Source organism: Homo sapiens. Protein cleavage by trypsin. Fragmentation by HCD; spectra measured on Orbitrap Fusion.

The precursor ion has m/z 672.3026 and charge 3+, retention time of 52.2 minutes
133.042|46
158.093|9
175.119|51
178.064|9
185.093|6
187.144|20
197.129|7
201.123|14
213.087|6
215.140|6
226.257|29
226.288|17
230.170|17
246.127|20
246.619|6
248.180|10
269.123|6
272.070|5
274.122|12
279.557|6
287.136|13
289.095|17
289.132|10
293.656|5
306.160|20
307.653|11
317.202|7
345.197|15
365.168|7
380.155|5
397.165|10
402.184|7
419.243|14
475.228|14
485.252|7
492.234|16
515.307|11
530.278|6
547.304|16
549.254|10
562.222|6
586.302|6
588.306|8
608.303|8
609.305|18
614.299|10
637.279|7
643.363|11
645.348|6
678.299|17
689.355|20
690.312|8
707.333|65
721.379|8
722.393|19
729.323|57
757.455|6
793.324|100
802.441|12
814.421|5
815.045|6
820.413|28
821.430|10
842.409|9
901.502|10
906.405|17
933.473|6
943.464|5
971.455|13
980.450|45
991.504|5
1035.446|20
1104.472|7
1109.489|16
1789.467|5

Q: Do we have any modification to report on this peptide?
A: Yes, report a TMT 6/10/11-plex tag on the N-terminus, oxidation on M2, carbamidomethylation on C8 and carbamidomethylation on C10.

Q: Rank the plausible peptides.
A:
- [TMT6plex]-DM[Oxidation]GEDLEC[Carbamidomethyl]LC[Carbamidomethyl]QIMR 99%

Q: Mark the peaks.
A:
175.119 y(1)
306.160 y(2)
419.243 y(3)
547.304 y(4)
707.333 y(5)
820.413 y(6)
980.450 y(7)
1109.489 y(8)
345.197 b(1)
492.234 b(2)
549.254 b(3)
678.299 b(4)
793.324 b(5)
906.405 b(6)
1035.446 b(7)
158.093 y(1)-NH3
289.132 y(2)-NH3
530.278 y(4)-NH3
690.312 y(5)-NH3
485.252 b(3)-CH4SO
614.299 b(4)-CH4SO
729.323 b(5)-CH4SO
842.409 b(6)-CH4SO
971.455 b(7)-CH4SO
317.202 a(1)
246.127 internal-C[Carbamidomethyl]L-CO
274.122 internal-C[Carbamidomethyl]L
289.095 internal-C[Carbamidomethyl]Q
402.184 internal-LC[Carbamidomethyl]Q
133.042 Imm-C(cam)
230.170 whole tag

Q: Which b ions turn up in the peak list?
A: b1, b2, b3, b4, b5, b6 and b7.

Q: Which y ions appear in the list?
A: y1, y2, y3, y4, y5, y6, y7 and y8.

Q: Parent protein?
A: Eukaryotic translation initiation factor 4 gamma 2 (EIF4G2, P78344), residues 246 to 259.